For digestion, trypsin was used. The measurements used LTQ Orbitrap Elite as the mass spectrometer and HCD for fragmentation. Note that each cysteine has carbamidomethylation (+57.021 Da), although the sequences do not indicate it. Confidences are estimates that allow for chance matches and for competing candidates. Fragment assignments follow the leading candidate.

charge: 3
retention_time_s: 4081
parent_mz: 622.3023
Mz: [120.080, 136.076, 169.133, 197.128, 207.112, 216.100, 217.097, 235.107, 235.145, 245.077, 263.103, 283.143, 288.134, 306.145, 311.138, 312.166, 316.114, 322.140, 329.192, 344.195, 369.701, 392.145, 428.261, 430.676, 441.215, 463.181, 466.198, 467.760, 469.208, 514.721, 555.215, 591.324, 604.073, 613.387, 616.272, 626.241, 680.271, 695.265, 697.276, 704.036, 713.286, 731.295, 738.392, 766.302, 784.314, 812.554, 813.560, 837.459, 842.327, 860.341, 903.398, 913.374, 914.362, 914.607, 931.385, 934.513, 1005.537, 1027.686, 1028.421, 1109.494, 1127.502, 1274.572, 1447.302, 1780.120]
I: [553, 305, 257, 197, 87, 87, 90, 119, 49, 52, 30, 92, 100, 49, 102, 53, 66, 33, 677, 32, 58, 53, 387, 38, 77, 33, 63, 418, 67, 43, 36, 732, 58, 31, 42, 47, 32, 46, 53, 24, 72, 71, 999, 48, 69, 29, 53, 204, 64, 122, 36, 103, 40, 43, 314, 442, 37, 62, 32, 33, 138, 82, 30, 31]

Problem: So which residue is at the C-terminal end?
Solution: It is arginine (R).

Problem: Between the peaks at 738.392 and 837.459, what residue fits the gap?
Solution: The residue mass of valine (V) is 99.068, which matches the gap of 99.067.

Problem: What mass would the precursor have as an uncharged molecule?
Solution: (m/z − 1.00728) × 3 = 1863.885 Da.

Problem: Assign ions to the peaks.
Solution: 329.19 [y3]; 428.26 [y4]; 591.32 [y5]; 738.39 [y6]; 369.70 [y6(2+)]; 837.46 [y7]; 934.51 [y8]; 467.76 [y8(2+)]; 235.11 [b2]; 306.15 [b3]; 469.21 [b4]; 616.27 [b5]; 731.30 [b6]; 860.34 [b7]; 931.39 [b8]; 1127.50 [b10]; 1274.57 [b11]; 312.17 [y3-NH3]; 217.10 [b2-H2O]; 288.13 [b3-H2O]; 713.29 [b6-H2O]; 842.33 [b7-H2O]; 913.37 [b8-H2O]; 1109.49 [b10-H2O]; 207.11 [a2]; 441.22 [a4]; 169.13 [int PV-CO]; 197.13 [int PV]; 245.08 [int DE]; 263.10 [int FD]; 283.14 [int YF-CO]; 311.14 [int YF]; 316.11 [int DEA]; 322.14 [int SAY]; 344.20 [int PVF]; 392.15 [int FDE]; 463.18 [int FDEA]; 120.08 [imm. F]; 136.08 [imm. Y]

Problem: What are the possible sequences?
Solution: FSAYFDEAPVFYVPGR
Chance of being right: 0.99

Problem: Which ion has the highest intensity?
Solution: It is y6 at m/z 738.392: the last 6 residues (FYVPGR), charge 1+.

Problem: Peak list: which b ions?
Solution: b2, b3, b4, b5, b6, b7, b8, b10 and b11.

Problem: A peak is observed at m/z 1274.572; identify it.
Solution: The ion b11 gives the peak at m/z 1274.572; it corresponds to the first 11 residues (FSAYFDEAPVF), charge 1+.

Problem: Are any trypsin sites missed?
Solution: No.